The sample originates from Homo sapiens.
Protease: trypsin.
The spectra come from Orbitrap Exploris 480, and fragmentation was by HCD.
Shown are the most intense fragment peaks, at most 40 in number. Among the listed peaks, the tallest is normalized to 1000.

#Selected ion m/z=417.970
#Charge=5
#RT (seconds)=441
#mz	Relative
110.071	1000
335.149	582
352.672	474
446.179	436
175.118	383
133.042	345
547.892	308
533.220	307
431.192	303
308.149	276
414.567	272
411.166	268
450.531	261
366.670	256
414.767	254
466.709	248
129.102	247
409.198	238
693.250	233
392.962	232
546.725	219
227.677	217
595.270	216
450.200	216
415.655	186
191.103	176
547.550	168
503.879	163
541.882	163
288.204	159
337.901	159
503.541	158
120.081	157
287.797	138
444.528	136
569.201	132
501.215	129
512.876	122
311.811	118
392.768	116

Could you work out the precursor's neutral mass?
Result 2084.814 Da; calc: (m/z − 1.00728) × 5.

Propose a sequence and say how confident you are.
- DRHWHEAC[+57.0215]FHC[+57.0215]SQC[+57.0215]R | high, 99%

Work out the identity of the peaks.
y1 (175.118); y2 (335.149); b3 (409.198); b4 (595.270); b5++ (366.670); b6++ (431.192); b6+++ (287.797); b7++ (466.709); b8++ (546.725); b11+++ (512.876); b12+++ (541.882); y3-NH3 (446.179); y4-NH3 (533.220); y5-NH3 (693.250); y6-NH3++ (415.655); y8-NH3++ (569.201); prec-NH3^5 (414.567); immonium H (110.071); immonium F (120.081); immonium C(cam) (133.042); prec-NH3^5 iso1 (414.767)